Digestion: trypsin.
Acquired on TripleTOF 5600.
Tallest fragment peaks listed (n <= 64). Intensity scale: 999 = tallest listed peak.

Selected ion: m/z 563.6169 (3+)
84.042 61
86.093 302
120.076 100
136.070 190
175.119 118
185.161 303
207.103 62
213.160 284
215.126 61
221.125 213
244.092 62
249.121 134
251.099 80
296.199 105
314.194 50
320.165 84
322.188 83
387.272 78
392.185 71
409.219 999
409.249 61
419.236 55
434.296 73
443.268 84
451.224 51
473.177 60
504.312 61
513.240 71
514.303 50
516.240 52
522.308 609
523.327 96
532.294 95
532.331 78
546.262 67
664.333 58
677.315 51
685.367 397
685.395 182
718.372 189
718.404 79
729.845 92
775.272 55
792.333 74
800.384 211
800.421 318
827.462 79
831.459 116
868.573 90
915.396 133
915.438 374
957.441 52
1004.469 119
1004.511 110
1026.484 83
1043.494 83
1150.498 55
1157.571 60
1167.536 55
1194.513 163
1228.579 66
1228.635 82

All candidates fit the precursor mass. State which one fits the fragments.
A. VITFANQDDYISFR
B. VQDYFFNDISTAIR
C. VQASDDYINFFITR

A, that is, VITFANQDDYISFR. b and y ions matched: 12 for A, 1 for B and 1 for C.

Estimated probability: 99%
Interpreted peaks:
mz,ion
175.119,y1+
322.188,y2+
409.219,y3+
522.308,y4+
685.367,y5+
800.384,y6+
915.438,y7+
1043.494,y8+
1228.579,y10+
213.160,b2+
1004.469,b9+
1167.536,b10+
392.185,y6-NH3++
513.240,y8-H2O++
729.845,y12-H2O++
296.199,b3-H2O+
443.268,b4-H2O+
514.303,b5-H2O+
1150.498,b10-NH3+
244.092,QD internal
249.121,TF internal